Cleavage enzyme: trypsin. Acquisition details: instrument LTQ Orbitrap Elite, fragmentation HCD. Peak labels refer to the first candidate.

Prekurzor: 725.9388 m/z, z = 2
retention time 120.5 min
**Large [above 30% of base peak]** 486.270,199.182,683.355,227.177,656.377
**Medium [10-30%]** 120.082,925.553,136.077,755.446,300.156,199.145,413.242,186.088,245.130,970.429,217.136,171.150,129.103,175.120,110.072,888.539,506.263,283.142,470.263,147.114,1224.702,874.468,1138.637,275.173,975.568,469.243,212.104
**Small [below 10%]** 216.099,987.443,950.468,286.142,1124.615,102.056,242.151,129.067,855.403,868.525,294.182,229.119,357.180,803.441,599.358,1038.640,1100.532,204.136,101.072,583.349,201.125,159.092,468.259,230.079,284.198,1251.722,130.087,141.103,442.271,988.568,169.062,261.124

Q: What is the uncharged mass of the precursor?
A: 1449.863 Da, found by subtracting 1.00728 from the m/z and multiplying the difference by 2.

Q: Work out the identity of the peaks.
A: 147.114 (y1 +K); 204.136 (y2 +G); 275.173 (y3 +A); 486.270 (y5 +PN); 599.358 (y6 +L); 656.377 (y7 +G); 755.446 (y8 +V); 868.525 (y9 +L); 925.553 (y10 +G); 1038.640 (y11 +L); 1224.702 (y13 +AD); 227.177 (b2 +LI); 413.242 (b4 +AD); 583.349 (b6 +LG); 129.103 (y1-H2O); 130.087 (y1-NH3); 469.243 (y5-NH3); 199.182 (a2); 101.072 (internal-AG-CO); 129.067 (internal-AG); 186.088 (internal-NA); 201.125 (internal-DL-CO); 212.104 (internal-PN); 229.119 (internal-DL); 283.142 (internal-PNA); 284.198 (internal-LGL); 286.142 (internal-DLG); 300.156 (internal-IAD); 357.180 (internal-ADLG)

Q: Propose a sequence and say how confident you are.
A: LIADLGLVGLPNAGK
How sure: 99%
Could also be: n/a

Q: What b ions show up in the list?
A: b2, b4 and b6.

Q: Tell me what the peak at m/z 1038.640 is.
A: The ion y11 gives the peak at m/z 1038.640; it corresponds to the last 11 residues (LGLVGLPNAGK), charge 1+.

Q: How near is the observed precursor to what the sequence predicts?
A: Calculation gives m/z 725.9350, hence an error of +5.2 ppm.